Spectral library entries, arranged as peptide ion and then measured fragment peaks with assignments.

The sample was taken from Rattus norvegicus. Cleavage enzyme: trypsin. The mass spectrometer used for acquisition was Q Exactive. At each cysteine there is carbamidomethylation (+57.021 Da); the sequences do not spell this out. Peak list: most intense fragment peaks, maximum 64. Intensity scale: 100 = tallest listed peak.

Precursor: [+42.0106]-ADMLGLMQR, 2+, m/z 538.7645
m/z 120.080 intensiteit 19
m/z 122.081 intensiteit 6
m/z 123.080 intensiteit 5
m/z 129.101 intensiteit 6
m/z 147.113 intensiteit 4
m/z 157.133 intensiteit 3
m/z 167.056 intensiteit 6
m/z 175.119 intensiteit 20 (y1)
m/z 185.129 intensiteit 3
m/z 199.180 intensiteit 3
m/z 201.123 intensiteit 4
m/z 210.081 intensiteit 3
m/z 217.138 intensiteit 3
m/z 219.078 intensiteit 5
m/z 219.235 intensiteit 3
m/z 223.063 intensiteit 5
m/z 229.080 intensiteit 24 (b2)
m/z 232.063 intensiteit 4
m/z 260.103 intensiteit 3 (internal MQ)
m/z 273.047 intensiteit 3
m/z 284.126 intensiteit 6
m/z 286.149 intensiteit 5 (y2-17)
m/z 299.061 intensiteit 17
m/z 300.060 intensiteit 7
m/z 301.058 intensiteit 20
m/z 303.176 intensiteit 4 (y2)
m/z 325.229 intensiteit 3
m/z 332.125 intensiteit 5 (a3)
m/z 339.825 intensiteit 3
m/z 360.119 intensiteit 16 (b3)
m/z 417.038 intensiteit 4
m/z 428.853 intensiteit 14
m/z 434.219 intensiteit 7 (y3)
m/z 446.867 intensiteit 20
m/z 467.966 intensiteit 4
m/z 485.980 intensiteit 20
m/z 547.306 intensiteit 6 (y4)
m/z 604.319 intensiteit 100 (y5)
m/z 717.411 intensiteit 41 (y6)
m/z 846.045 intensiteit 4
m/z 889.536 intensiteit 4
Reliability: 0.99